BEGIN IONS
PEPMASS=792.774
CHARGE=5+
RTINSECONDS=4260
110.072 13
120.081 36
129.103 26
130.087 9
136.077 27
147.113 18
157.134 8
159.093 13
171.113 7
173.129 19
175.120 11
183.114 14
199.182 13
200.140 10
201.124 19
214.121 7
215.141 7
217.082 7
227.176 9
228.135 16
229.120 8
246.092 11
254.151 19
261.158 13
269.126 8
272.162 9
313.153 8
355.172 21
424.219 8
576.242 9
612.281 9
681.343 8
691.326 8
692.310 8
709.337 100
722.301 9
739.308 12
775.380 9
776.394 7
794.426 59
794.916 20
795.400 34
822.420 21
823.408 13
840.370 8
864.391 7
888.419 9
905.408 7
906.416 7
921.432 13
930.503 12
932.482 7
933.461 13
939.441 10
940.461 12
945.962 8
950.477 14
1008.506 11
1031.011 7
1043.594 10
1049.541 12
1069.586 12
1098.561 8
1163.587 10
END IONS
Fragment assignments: y1-H2O 129.103, y1-NH3 130.087, imm Y 136.077, y1 147.113, b3 246.092, y2 261.158, int NPT 313.153, y6^2+ 355.172, y3 424.219, b6 576.242, y5 612.281, y12^2+ 681.343, y6-NH3 692.310, y6 709.337, b7 739.308, y7 822.420, b8 840.370, y8-NH3 933.461, b9 939.441, y8 950.477, y9 1049.541, y10 1163.587
Top candidate: MGGTTQYTVNNQMVNATLM[Oxidation]NIADNPTNVQLPGMYNK
Match probability: 50%
Close rivals: MGGTTQYTVNNQM[Oxidation]VNATLMNIADNPTNVQLPGMYNK 40%
The fragments leave the site open.

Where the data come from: The protein sample was treated with trypsin for digestion. Fragmentation technique: HCD.